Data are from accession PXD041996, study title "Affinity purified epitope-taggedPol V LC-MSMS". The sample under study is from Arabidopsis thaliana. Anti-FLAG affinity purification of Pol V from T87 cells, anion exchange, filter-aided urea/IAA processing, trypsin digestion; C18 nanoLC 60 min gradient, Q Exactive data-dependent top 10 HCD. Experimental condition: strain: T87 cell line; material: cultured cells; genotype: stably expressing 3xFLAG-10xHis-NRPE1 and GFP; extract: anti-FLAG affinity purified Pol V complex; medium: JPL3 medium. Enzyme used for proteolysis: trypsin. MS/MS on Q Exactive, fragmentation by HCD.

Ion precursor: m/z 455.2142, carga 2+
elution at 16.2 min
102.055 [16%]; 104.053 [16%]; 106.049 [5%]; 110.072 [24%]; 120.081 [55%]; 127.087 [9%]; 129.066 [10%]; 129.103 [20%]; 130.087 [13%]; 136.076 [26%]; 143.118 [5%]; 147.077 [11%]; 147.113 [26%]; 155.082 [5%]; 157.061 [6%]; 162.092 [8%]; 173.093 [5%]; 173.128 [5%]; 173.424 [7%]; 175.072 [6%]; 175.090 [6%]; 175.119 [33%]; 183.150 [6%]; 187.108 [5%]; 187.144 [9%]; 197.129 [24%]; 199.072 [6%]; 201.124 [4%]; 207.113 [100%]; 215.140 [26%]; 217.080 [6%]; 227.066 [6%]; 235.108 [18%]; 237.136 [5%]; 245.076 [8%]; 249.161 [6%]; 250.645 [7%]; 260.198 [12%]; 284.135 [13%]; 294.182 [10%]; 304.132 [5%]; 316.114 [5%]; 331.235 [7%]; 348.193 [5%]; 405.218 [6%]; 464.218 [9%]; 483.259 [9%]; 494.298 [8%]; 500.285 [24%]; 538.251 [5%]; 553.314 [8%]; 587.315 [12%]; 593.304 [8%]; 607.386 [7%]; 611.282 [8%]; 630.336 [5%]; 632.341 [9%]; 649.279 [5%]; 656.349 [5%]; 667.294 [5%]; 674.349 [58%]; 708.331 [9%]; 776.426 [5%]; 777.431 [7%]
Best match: ELEDEFK
Confidence: strong, 95%
Also possible: nothing close
Chemical formula: C40H60N8O16 | Explained intensity: 23% | Observed mass: 908.414 Da | Residues whose order the peaks leave open: E1-L2, D4-E5
Peaks accounted for: [(102.055, "a1"), (120.081, "F immonium"), (129.103, "y1-H2O"), (130.087, "y1-NH3"), (147.113, "y1"), (215.140, "a2"), (294.182, "y2"), (405.218, "y3-H2O"), (538.251, "y4"), (649.279, "y5-H2O"), (667.294, "y5")]